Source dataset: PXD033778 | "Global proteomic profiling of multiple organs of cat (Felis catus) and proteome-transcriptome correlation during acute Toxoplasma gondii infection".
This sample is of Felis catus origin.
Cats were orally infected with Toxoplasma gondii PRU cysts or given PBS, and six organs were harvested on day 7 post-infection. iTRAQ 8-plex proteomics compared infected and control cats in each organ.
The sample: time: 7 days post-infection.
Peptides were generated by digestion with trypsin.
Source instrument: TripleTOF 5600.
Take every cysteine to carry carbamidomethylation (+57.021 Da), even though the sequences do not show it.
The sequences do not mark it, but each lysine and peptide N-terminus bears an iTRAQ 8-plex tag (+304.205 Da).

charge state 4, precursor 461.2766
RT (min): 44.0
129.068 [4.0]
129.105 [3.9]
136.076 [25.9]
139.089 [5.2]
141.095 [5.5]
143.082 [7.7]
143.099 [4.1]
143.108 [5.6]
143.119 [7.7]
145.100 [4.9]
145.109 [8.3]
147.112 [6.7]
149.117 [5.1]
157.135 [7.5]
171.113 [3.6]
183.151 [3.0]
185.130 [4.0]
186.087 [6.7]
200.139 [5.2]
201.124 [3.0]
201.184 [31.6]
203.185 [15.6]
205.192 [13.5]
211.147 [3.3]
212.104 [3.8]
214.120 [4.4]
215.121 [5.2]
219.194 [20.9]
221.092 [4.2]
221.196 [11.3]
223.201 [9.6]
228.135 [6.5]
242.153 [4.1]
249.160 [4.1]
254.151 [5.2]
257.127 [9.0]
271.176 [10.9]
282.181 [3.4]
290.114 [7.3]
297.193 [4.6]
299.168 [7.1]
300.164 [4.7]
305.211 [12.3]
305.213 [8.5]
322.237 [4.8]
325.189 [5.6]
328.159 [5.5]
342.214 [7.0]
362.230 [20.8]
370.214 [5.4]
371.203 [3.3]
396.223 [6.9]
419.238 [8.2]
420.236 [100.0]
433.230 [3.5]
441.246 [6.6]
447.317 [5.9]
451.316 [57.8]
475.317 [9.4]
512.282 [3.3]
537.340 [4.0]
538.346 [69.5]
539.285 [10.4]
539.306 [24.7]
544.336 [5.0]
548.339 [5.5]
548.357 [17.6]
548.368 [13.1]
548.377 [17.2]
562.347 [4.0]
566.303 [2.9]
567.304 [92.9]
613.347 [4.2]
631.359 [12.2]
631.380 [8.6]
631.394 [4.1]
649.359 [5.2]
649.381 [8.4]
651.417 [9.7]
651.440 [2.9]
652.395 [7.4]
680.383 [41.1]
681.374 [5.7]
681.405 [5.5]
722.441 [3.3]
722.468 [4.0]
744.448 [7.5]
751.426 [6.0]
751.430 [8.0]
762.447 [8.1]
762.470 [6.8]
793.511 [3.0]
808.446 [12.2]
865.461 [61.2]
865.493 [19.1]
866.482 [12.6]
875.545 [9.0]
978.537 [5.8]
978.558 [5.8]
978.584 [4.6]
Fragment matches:
- y1, 451.32
- y2, 538.35
- y3, 651.44
- y4, 722.47
- y5, 793.51
- b1, 420.24
- b2, 567.30
- b3, 680.38
- b4, 751.43
- b5, 808.45
- b6, 865.46
- b7, 978.56
- y9-H2O^2, 537.34
- a2, 539.31
- a3, 652.40
- int. AA, 143.08
- int. GI, 171.11
- int. AGG, 186.09
- int. IS, 201.12
- int. LAGG, 299.17
- intact tag, 305.21
Likeliest peptide: DFLAGGIAAAISK [99%]
Mods: only the fixed ones
Molecular formula: C70[13C]14H140N20[15N]2O23
Calculated monoisotopic mass: 1841.0872 Da
Precursor mass error: -5.4 ppm
Observed mass: 1841.077 Da